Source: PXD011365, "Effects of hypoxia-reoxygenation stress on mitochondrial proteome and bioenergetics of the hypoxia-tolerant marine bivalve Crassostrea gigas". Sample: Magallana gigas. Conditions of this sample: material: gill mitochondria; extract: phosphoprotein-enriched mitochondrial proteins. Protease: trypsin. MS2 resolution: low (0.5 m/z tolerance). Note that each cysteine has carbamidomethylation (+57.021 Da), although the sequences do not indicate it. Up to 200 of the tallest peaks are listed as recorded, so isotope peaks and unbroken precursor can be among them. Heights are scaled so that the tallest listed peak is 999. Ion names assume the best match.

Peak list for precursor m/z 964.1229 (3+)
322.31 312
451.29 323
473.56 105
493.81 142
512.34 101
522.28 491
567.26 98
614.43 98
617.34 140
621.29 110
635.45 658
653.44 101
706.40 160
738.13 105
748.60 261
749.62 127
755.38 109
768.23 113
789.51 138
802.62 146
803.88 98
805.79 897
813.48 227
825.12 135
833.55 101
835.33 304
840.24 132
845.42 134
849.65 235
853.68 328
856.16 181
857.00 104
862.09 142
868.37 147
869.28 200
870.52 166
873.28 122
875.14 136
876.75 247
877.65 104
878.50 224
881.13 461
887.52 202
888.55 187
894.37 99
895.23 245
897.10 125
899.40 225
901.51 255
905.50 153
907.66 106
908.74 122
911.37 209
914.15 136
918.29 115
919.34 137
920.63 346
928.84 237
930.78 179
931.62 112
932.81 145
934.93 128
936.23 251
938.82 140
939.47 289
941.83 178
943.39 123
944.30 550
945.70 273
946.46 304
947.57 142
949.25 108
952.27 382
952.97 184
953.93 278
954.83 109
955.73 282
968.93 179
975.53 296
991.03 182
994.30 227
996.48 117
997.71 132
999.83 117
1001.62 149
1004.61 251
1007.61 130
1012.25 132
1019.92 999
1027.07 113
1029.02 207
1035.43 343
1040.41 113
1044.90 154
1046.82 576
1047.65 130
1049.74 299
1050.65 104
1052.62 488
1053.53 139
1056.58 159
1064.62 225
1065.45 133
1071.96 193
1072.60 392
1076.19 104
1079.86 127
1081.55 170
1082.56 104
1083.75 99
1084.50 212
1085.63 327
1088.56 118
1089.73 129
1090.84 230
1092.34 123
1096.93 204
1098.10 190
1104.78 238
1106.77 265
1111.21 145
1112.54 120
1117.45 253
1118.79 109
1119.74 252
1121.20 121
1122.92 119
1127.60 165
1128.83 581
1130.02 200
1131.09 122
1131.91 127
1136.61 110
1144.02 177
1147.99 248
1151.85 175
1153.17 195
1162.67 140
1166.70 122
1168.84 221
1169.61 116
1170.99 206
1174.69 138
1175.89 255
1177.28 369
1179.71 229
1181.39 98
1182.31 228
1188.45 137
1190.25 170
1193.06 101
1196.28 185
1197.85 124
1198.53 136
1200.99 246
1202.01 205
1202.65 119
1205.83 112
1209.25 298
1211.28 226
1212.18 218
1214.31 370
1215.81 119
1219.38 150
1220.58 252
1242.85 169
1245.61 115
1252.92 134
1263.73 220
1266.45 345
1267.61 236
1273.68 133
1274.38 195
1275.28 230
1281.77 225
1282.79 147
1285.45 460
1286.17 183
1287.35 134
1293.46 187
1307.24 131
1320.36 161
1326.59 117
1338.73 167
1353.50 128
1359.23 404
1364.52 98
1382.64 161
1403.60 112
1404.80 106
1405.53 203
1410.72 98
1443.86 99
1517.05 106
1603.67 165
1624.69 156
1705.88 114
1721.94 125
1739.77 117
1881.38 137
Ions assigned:
ion	m/z
y2 +FR	322.31
y3 +E	451.29
y4 +A	522.28
y5 +L	635.45
y6 +I	748.60
y7 +Q	876.75
y8 +Q	1004.61
y9 +F	1151.85
y13^2+	805.79
y15^2+ +SL	905.50
y17^2+ +ID	1019.92
b6	653.44
b10	1081.55
b12 +SL	1281.77
b13 +T	1382.64
b15 +NQ	1624.69
b16 +D	1739.77
b17^2+ +F	944.30
b20^2+ +QQI	1128.83
b23^2+ +LAE	1285.45
b8-H2O	835.33
y19^2+ or b20-H2O^2+	1119.74
y21^2+ or y10	1266.45
y6 13C	749.62
y7 13C	877.65
b10 13C	1082.56
b12 13C	1282.79
Proposed peptide: SAAEMYAEIDSLTNQDFQQILAEFR
Confidence in the match: 0.99
Not ruled out: nothing close
Formula: C126H192N32O44S | Precursor mass error: -0.8 ppm | Share of listed intensity explained: 22% | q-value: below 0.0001 | Observed mass: 2889.347 Da | Residues the ladder does not order: S1-Y6, A7-E8, I9-D10, S11-L12, N14-Q15, F24-R25